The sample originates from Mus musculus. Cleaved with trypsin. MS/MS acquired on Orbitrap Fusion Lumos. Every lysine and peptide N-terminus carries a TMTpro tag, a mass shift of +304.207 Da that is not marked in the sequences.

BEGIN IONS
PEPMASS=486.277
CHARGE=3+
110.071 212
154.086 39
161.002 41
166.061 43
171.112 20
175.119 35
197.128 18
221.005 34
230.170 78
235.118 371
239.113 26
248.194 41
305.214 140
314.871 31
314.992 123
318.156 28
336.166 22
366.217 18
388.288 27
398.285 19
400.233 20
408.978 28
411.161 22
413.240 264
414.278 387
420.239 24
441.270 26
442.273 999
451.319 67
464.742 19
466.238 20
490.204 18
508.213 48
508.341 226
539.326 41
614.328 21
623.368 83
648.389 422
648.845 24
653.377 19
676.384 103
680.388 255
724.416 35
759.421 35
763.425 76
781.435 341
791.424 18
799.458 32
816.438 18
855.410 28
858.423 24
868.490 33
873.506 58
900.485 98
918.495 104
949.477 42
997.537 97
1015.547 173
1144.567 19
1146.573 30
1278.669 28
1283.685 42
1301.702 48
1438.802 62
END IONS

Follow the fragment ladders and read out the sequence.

The precursor at m/z 486.277, charge 3+, has a neutral mass of 1455.809 Da.

Take water plus a proton (19.018) as the start and read the y series from the C-terminus:
y1 451.319: +432.301 = K(+304.21)
y2 508.341: +57.022 = G
y3 623.368: +115.027 = D
y4 680.388: +57.020 = G
y5 781.435: +101.047 = T
y6 918.495: +137.060 = H
y7 1015.547: +97.052 = P
How far from the last y ion to MH+? 441.27 = H with the terminal +304.21

With a proton (1.007) as the starting point, the b ladder from the N-terminus reads:
b1 442.273: +441.266 = H with the terminal +304.21
b2 539.326: +97.053 = P
b3 676.384: +137.058 = H
b 949.477: +273.093 = tentatively S + W, order unknown
From the final b ion to the whole peptide (MH+ minus water): 489.33 = tentatively G + K(+304.21), order unknown

The match is HPHTGDGK (calculated mass 1455.808 Da).

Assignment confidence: 99%
Explained peaks: {"H immonium": 110.071, "PH internal": 235.118, "HT internal": 239.113, "cleaved tag": 305.214, "PHT-H2O internal": 318.156, "PHT internal": 336.166, "HTGD internal": 411.161, "a_1": 414.278, "b_1": 442.273, "y_1": 451.319, "b_6-H2O 2+": 466.238, "PHTGD internal": 508.213, "y_2": 508.341, "b_2": 539.326, "y_3": 623.368, "a_3": 648.389, "b_3": 676.384, "y_4": 680.388, "b_4-H2O": 759.421, "y_5-H2O": 763.425, "y_5": 781.435, "b_5-H2O": 816.438, "y_6-H2O": 900.485, "y_6": 918.495, "b_6": 949.477, "y_7-H2O": 997.537, "y_7": 1015.547}